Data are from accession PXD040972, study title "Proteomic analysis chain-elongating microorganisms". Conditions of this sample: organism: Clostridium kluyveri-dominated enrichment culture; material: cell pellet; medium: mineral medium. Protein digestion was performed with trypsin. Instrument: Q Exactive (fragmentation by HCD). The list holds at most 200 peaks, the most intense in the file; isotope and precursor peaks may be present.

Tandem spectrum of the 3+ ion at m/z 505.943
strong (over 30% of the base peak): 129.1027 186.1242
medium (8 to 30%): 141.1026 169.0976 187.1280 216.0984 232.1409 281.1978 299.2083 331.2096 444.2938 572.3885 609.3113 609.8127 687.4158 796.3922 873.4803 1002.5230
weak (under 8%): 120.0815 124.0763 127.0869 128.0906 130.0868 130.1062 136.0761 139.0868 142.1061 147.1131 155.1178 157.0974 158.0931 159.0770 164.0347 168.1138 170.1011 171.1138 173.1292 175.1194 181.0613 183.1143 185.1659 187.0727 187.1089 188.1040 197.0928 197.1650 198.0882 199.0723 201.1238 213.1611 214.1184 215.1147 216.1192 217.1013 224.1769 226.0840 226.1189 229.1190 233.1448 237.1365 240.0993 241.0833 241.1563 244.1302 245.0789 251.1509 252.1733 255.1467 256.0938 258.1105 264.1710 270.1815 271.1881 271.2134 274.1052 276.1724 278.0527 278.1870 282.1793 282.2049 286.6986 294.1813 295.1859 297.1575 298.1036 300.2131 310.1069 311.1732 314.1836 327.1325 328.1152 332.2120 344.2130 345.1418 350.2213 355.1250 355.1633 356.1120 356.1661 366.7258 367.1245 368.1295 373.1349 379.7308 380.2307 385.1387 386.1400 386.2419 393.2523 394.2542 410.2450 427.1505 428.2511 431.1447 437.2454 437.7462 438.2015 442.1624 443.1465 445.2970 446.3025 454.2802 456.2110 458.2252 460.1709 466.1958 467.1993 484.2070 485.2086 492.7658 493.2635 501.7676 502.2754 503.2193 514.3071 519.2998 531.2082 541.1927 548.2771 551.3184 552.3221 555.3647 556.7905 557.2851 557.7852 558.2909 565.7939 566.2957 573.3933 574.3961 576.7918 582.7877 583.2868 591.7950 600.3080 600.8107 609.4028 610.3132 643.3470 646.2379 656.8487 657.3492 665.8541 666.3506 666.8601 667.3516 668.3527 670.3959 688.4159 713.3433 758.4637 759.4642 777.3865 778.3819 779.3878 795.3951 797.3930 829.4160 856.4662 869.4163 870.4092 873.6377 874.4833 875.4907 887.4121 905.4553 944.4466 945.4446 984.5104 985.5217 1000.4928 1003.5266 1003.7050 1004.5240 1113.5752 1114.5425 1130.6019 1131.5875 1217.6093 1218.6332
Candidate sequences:
1. GKISQEDADKIVGR	confident
PTMs: none
Formula: C63H110N20O23
Calculated monoisotopic mass: 1514.8053 Da
Bonds covered: 12 of 13
Neutral mass: 1514.807 Da
Order taken from the database: G1-K2
Peak labels:
ion	m/z
internal-VG-CO	129.1027
internal-VG-CO M+1	130.1062
b3-H2O^2+	141.1026
internal-VG	157.0974
y1-NH3	158.0931
internal-DA-CO	159.0770
b2-H2O	168.1138
b2-NH3	169.0976
b2-NH3 M+1	170.1011
internal-IS-CO	173.1292
y1	175.1194
internal-IS-H2O	183.1143
internal-IV-CO	185.1659
b2	186.1242
internal-DA	187.0727
b2 M+1	187.1280
internal-SQ-CO	188.1040
internal-SQ-H2O	198.0882
internal-IS	201.1238
internal-IV	213.1611
y2-NH3	215.1147
internal-SQ	216.0984
y2-NH3 M+1	216.1192
internal-SQ M+1	217.1013
y2	232.1409
y2 M+1	233.1448
internal-QE-H2O	240.0993
internal-DK	244.1302
internal-ED	245.0789
internal-QE	258.1105
internal-IVG	270.1815
a3	271.2134
y5-NH3^2+	278.1870
b3-H2O	281.1978
b3-NH3	282.1793
y5^2+	286.6986
b3	299.2083
b3 M+1	300.2131
y3-NH3	314.1836
internal-SQE-H2O	327.1325
y3	331.2096
y3 M+1	332.2120
y6^2+	344.2130
internal-SQE	345.1418
internal-QED-H2O	355.1250
internal-QED	373.1349
y7^2+	379.7308
y7^2+ M+1	380.2307
b4	386.2419
internal-ADKI	428.2511
internal-EDAD	431.1447
y8^2+	437.2454
y8^2+ M+1	437.7462
y4	444.2938
y4 M+1	445.2970
y4 M+2	446.3025
internal-ISQE	458.2252
internal-SQED	460.1709
y9-H2O^2+	492.7658
y9-H2O^2+ M+1	493.2635
y9^2+	501.7676
y5-NH3	555.3647
y10-H2O^2+	556.7905
y10-NH3^2+	557.2851
y10-NH3^2+ M+1	557.7852
y10-NH3^2+ M+2	558.2909
y10^2+	565.7939
y10^2+ M+1	566.2957
y5	572.3885
y5 M+1	573.3933
y5 M+2	574.3961
y11-H2O^2+	600.3080
y11-H2O^2+ M+1	600.8107
y11^2+	609.3113
y11^2+ M+1	609.8127
y11^2+ M+2	610.3132
b6	643.3470
y12-H2O^2+	656.8487
y12-H2O^2+ M+1	657.3492
y12^2+	665.8541
y12^2+ M+1	666.3506
y6-NH3	670.3959
y6	687.4158
y6 M+1	688.4159
y8	873.4803
y8 M+1	874.4833
y8 M+2	875.4907
y9-H2O	984.5104
y9-H2O M+1	985.5217
y9	1002.5230
y9 M+1	1003.5266
y9 M+2	1004.5240
y11	1217.6093